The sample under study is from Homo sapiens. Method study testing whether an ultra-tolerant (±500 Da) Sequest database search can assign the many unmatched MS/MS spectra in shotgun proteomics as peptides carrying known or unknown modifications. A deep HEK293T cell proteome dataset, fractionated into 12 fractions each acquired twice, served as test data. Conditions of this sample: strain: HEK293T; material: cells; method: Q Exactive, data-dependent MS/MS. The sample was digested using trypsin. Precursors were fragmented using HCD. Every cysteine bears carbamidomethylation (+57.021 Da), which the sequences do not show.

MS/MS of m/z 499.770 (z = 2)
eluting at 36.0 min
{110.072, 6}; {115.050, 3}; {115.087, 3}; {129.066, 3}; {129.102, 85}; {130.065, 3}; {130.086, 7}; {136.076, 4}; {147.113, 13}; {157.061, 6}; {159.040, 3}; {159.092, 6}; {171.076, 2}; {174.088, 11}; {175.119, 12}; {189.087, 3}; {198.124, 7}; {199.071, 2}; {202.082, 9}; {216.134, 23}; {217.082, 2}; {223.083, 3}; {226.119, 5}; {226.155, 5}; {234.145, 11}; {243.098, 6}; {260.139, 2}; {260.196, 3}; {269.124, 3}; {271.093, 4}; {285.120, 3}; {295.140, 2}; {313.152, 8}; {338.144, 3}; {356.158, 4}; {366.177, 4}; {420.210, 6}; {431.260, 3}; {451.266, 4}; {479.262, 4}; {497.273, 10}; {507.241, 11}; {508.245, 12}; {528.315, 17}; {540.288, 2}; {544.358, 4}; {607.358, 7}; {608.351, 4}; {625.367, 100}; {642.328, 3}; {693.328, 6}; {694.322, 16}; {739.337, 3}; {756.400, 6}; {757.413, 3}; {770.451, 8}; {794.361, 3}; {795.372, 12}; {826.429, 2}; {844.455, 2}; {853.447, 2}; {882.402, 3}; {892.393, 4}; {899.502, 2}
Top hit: (+43.01)-DSKPPGNLK
Probability correct: 99%
Runners-up: none close
PTMs: carbamylation on the N-terminus | Elemental formula: C42H71N13O15 | Share of listed intensity explained: 52% | Cleavages seen: 7 of 8 | Protein match: DNA-dependent protein kinase catalytic subunit (PRKDC, P78527) | Location: 3673-3681 | Organism: Homo sapiens
Labelled peaks:
* 129.102 = y1-H2O
* 130.086 = y1-NH3
* 147.113 = y1
* 159.040 = b1
* 216.134 = y4++
* 260.196 = y2
* 269.124 = internal PGN
* 313.152 = b6++
* 356.158 = b3-H2O
* 366.177 = internal PPGN
* 431.260 = y4
* 479.262 = internal PPGNL
* 528.315 = y5
* 625.367 = y6
* 739.337 = b7